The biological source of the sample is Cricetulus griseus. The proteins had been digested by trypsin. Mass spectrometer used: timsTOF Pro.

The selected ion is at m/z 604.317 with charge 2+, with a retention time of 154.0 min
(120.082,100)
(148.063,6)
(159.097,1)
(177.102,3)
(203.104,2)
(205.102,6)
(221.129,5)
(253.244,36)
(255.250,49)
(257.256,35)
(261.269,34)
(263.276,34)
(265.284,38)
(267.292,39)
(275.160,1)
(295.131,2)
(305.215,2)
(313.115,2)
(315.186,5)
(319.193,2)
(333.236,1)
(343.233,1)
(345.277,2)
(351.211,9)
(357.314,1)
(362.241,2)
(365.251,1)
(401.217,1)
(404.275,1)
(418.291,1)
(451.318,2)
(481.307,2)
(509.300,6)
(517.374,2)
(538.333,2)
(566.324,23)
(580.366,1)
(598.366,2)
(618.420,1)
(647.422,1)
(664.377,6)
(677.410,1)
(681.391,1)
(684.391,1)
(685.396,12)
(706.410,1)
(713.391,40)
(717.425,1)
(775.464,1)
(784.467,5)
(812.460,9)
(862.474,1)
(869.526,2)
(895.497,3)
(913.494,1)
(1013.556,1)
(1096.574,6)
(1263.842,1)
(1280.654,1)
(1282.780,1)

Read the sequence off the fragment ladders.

Neutral mass 1206.619 Da (precursor m/z 604.317, 2+).

Start at 1.007 (a proton) and follow the b series from the N-terminus:
b1 362.241: +361.234 = G with the terminal +304.21
b2 509.300: +147.059 = F
b3 566.324: +57.024 = G
b4 713.391: +147.067 = F
b5 812.460: +99.069 = V
b6 913.494: +101.034 = T
From the last b ion to the whole peptide (MH+ - H2O): 276.12 = a gap (could be E + F, in either order)

Partial sequence: (tmtpro)-GFGFVT(276.12 Da).

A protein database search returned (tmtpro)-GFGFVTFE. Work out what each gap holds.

Gap 276.12 -> FE (276.111)
Calculated mass 1206.625 Da; observed 1206.619 Da.

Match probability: 0.99
Interpreted peaks:
  120.082 imm(F)
  713.391 b4+
  566.324 b3+
  685.396 a4+
  812.460 b5+
  148.063 y1+
  509.300 b2+
  784.467 a5+
  895.497 b6-H2O+
  481.307 a2+
  305.215 tag ion
  295.131 y2+
  538.333 a3+
  362.241 b1+
  913.494 b6+